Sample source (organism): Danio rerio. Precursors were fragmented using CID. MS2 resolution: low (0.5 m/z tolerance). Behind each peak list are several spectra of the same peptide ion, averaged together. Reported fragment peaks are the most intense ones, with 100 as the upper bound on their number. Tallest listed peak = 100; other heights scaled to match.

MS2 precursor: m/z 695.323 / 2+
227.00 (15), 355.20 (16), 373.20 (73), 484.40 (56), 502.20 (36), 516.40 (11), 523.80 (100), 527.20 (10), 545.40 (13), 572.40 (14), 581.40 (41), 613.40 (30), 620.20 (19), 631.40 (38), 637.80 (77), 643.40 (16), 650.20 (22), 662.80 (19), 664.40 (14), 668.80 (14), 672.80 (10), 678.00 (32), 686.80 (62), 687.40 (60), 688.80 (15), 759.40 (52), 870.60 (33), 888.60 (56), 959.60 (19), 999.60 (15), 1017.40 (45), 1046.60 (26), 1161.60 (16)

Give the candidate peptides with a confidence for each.
- DLDSAEKEEPEK, 0.99

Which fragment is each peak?
y3-H2O (355.20) | y3 (373.20) | b5-H2O or y4-H2O (484.40) | b5 or y4 (502.20) | y9^2 (523.80) | y10-H2O^2 (572.40) | y10^2 (581.40) | y5 or b6 (631.40) | y11^2 (637.80) | precursor-H2O^2 (686.80) | y6 or b7 (759.40) | y7 (888.60) | y8 (959.60) | b9-H2O (999.60) | b9 (1017.40) | y9 (1046.60) | y10 (1161.60)

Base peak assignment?
The peak at m/z 523.80 is the ion y9^2, which here means the last 9 residues (SAEKEEPEK), charge 2+.